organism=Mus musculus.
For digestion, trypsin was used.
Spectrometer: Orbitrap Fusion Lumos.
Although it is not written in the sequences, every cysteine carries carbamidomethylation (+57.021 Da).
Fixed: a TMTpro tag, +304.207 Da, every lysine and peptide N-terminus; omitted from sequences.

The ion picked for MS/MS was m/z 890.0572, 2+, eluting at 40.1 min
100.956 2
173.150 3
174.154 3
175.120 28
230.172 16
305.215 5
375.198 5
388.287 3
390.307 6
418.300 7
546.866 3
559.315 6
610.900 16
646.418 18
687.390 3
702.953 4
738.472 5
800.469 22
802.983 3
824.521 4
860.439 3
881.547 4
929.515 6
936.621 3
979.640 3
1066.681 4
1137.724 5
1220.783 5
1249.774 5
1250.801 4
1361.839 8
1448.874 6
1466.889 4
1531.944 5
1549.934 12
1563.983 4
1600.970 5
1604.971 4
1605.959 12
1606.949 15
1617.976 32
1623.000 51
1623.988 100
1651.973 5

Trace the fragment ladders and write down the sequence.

Precursor m/z = 890.0572, charge = 2+, neutral mass = 1778.100 Da.

In the y series, reading runs from the C-terminus and begins at water plus a proton (19.018):
y1 175.120: +156.102 = R
y3 375.198: +200.078 = a mass that would fit A + E
y5 559.315: +184.117 = a mass that would fit A + L/I
y6 687.390: +128.075 = Q
y7 800.469: +113.079 = L/I
y8 929.515: +129.046 = E
Mass difference, last y ion to MH+: 849.59 = a mass that would fit K(+304.21) + L/I, after taking off the terminal +304.21

From the N-terminus, the b series, with one proton (1.007) as its origin:
b1 418.300: +417.293 = L/I with the terminal +304.21
b3 979.640: +561.340 = a mass that would fit E + K(+304.21)
b5 1220.783: +241.143 = a mass that would fit L/I + Q
b(n) 1604.971: +384.188 = residues not identified by this step
Between the last b ion and the whole peptide (MH+ - H2O): 156.13 = R

Between the cleavages of b 418.300 and y 929.515, by the precursor mass: 432.30 = K(+304.21)

So far the sequence reads LKELQ[184.117][200.078]R, with masses in place of the unread parts. Leu and Ile weigh the same, so both are written L.

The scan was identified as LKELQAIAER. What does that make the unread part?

184.117 Da is AI, whose residues add up to 184.121.
200.078 Da is AE, whose residues add up to 200.080.
Whole peptide: calculated 1778.091 Da, measured 1778.100.

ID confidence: very strong, 99%
Labelled peaks: y1 (175.12) | y3 (375.20) | y5 (559.32) | y6 (687.39) | y7 (800.47) | y8 (929.52) | b1 (418.30) | b3 (979.64) | b5 (1220.78) | b5++ (610.90) | b6++ (646.42) | b7++ (702.95) | b8++ (738.47) | b9 (1604.97) | b9++ (802.98) | a1 (390.31) | precursor-NH3++ (881.55) | whole tag (305.22)